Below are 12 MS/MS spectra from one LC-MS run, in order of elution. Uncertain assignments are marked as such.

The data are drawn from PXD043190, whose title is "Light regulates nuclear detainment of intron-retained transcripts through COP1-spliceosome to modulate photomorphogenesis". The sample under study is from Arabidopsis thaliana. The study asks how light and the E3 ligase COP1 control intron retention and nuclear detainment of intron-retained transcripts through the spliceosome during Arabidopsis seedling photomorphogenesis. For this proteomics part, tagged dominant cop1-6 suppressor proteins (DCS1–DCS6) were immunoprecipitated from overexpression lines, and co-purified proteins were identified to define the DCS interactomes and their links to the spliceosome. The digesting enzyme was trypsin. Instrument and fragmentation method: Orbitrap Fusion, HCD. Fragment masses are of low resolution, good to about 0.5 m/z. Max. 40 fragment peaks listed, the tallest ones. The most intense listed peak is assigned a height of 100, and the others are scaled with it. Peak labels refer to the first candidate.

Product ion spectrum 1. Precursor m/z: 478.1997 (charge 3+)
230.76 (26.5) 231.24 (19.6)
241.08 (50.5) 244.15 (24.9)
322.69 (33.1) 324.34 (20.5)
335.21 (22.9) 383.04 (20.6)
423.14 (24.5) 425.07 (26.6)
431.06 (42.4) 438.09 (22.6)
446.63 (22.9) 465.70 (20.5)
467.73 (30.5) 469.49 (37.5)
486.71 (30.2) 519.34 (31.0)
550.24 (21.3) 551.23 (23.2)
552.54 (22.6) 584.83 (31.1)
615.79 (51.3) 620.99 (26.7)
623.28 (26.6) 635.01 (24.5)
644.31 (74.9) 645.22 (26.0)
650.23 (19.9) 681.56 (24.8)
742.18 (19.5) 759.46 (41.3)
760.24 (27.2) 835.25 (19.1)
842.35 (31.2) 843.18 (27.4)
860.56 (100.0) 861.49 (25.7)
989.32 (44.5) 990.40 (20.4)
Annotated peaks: {"y3": 335.21, "y6": 644.31, "y6++": 322.69, "y7": 759.46, "y8": 860.56, "y8++": 431.06, "y9": 989.32, "y13++": 681.56, "y2-NH3": 231.24, "b13-H2O++": 635.01, "y6 13C": 645.22, "y8 13C": 861.49, "y9 13C": 990.40}
What it could be: {"AGGEEETDDGHSTK": "70%"}

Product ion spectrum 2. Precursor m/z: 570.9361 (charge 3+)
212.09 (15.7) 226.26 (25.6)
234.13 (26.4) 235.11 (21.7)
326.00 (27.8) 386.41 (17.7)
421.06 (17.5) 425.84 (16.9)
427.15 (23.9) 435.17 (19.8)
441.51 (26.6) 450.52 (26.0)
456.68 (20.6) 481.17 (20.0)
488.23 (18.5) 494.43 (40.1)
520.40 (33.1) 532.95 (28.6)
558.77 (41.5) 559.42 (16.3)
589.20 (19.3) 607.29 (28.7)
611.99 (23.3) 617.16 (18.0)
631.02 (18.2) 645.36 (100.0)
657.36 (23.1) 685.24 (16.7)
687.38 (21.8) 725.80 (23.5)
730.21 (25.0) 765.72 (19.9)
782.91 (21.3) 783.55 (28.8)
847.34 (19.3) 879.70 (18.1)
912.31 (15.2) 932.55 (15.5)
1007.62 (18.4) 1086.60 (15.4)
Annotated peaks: {"y6": 645.36, "y9": 1007.62, "y12++": 685.24, "y13+++": 494.43, "b5": 617.16, "b13++": 725.80, "b14++": 782.91, "b2-H2O": 212.09, "b6-NH3": 687.38}
What it could be: {"NDLHHSPQHPNTADK": "70%"}

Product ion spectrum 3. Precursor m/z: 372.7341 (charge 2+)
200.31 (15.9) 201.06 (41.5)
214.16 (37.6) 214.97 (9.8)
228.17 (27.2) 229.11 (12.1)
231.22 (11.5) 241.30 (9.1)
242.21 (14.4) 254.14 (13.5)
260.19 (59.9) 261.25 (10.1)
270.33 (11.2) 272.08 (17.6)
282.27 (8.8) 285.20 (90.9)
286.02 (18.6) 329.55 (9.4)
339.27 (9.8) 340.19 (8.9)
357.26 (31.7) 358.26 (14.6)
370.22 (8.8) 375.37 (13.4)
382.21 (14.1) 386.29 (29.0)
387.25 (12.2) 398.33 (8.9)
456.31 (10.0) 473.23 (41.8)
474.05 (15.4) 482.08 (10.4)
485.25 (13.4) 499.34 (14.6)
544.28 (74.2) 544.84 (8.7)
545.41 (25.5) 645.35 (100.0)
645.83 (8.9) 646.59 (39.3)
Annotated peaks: {"y2": 260.19, "y4": 473.23, "y5": 544.28, "y6": 645.35, "b2": 201.06, "b3": 272.08, "b5": 485.25, "b3-H2O": 254.14, "y4 13C": 474.05}
What it could be: {"VTAVNLK": "65%"}

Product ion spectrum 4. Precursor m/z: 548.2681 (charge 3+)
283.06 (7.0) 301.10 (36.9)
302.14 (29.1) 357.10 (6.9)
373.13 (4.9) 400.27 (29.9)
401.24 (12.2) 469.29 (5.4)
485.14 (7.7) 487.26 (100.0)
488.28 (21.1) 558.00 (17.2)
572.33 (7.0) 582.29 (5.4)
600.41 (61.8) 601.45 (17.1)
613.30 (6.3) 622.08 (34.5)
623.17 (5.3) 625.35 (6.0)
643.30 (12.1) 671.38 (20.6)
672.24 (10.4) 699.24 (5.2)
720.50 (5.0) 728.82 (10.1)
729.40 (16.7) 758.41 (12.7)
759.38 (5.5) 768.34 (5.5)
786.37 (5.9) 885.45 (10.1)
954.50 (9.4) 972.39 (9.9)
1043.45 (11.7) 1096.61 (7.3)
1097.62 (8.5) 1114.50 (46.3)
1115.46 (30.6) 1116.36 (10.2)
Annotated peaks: nothing assigned
What it could be: unknown

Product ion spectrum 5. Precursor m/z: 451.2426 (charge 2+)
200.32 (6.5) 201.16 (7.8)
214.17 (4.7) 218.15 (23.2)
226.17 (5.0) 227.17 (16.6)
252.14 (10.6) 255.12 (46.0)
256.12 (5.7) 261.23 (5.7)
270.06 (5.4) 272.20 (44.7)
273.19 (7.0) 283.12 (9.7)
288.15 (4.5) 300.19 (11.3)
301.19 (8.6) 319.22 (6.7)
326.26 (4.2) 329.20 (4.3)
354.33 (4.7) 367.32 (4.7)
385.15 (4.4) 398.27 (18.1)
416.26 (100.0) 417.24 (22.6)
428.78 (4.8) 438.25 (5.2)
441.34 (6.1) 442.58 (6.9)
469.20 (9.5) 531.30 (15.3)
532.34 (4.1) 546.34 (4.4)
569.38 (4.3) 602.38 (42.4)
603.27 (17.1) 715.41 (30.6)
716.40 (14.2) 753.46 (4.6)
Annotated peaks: {"y2": 218.15, "y3": 319.22, "y4": 416.26, "y5": 531.30, "y6": 602.38, "y7": 715.41, "b2": 300.19, "y2-NH3": 201.16, "y4-H2O": 398.27, "b2-NH3": 283.12, "a2": 272.20, "y4 13C": 417.24, "y5 13C": 532.34, "y6 13C": 603.27, "y7 13C": 716.40}
What it could be: {"WLADPTAK": "98%"}

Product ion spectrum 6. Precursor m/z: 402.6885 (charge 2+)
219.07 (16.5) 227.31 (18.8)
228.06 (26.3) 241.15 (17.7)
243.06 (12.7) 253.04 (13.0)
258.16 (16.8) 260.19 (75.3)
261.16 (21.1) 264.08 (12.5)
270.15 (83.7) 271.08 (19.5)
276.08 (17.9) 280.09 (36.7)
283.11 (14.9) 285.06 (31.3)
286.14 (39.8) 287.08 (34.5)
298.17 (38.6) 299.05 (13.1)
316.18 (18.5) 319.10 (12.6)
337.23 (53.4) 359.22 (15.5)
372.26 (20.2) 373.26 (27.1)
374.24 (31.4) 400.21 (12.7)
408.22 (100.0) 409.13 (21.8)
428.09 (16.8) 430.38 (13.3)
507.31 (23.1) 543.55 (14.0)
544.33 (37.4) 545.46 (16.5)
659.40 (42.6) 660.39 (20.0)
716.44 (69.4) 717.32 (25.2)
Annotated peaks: nothing assigned
What it could be: no reliable match

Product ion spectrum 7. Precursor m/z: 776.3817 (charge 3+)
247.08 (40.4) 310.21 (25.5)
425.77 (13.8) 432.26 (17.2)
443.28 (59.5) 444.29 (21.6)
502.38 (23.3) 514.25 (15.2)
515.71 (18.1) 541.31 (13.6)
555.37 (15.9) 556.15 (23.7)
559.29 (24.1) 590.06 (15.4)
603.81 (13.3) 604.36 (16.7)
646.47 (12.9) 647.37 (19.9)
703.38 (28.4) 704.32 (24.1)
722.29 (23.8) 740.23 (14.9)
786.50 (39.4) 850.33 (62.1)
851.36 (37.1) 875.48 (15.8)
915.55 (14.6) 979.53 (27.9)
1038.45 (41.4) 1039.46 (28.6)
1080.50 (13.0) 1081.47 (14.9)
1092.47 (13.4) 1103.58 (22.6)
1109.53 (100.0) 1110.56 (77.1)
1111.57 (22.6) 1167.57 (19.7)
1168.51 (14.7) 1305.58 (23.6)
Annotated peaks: nothing assigned
What it could be: none found

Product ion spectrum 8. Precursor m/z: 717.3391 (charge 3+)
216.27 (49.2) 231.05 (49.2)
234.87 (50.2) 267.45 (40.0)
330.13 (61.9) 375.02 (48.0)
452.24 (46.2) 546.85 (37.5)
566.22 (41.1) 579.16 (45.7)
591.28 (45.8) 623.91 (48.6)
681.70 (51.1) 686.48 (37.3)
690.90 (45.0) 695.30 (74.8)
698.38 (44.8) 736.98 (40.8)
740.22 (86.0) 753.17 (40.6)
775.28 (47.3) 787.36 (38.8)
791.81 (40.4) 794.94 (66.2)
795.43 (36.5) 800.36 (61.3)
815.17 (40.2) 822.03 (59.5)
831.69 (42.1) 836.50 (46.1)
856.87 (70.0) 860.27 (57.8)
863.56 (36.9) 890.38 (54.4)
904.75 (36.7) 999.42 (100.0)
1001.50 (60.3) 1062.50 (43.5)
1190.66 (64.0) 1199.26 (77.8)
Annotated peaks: nothing assigned
What it could be: no peptide assigned

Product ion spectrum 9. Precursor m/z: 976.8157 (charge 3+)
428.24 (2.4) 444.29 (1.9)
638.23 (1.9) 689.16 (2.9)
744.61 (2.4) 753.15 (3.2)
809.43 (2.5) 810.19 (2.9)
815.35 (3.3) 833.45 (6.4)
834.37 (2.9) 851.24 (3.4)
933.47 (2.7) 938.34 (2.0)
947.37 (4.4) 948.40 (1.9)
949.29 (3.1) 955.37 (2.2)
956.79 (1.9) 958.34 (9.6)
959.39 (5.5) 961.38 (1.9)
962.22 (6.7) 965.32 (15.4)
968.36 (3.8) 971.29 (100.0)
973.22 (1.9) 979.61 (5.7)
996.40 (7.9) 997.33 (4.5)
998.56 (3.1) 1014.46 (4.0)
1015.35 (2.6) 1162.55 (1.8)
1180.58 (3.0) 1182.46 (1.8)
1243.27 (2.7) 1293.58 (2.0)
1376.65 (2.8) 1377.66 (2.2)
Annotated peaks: nothing assigned
What it could be: no peptide assigned

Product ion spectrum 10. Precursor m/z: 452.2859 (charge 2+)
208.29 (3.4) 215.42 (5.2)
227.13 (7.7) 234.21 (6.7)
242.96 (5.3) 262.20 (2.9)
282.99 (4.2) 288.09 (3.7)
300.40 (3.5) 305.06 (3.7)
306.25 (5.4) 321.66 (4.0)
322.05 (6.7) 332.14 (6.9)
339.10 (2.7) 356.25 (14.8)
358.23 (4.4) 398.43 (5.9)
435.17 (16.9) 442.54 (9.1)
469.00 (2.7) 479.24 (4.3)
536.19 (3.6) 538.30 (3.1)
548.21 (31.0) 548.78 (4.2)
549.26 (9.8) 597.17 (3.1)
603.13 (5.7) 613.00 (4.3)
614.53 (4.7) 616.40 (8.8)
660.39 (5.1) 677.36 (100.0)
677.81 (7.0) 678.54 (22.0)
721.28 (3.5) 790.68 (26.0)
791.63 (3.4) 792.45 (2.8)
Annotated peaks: {"y2": 322.05, "y3": 435.17, "y4": 548.21, "y5": 677.36, "y6": 790.68, "b2": 227.13, "b3": 356.25, "y2-NH3": 305.06, "y5-NH3": 660.39, "y6 13C": 791.63}
What it could be: {"LLELLFR": "90%"}

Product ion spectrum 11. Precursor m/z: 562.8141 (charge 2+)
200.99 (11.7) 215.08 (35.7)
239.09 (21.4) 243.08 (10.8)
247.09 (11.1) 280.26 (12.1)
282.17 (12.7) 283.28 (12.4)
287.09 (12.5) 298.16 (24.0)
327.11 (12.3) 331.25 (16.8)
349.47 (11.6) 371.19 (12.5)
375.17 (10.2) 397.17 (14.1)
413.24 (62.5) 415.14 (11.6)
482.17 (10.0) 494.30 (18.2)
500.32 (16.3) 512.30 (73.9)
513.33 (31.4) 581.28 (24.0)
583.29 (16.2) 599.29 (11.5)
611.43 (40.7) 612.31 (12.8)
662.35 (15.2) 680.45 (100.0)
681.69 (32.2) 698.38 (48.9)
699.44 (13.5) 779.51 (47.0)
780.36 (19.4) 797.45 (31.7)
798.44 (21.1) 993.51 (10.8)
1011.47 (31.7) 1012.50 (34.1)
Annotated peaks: nothing assigned
What it could be: unidentified

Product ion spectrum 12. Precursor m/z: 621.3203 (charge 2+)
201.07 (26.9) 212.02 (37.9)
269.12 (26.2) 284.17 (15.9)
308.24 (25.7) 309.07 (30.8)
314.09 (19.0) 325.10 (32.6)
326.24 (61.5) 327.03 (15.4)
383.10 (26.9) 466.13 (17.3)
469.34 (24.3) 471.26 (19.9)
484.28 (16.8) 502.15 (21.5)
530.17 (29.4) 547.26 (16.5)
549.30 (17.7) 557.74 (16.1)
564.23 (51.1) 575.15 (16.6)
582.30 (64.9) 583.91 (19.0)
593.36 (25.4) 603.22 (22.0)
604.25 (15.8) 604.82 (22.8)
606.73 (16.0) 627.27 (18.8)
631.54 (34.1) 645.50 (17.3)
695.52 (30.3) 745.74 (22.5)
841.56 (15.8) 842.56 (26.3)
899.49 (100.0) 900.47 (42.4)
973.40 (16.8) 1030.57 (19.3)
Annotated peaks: nothing assigned
What it could be: no confident match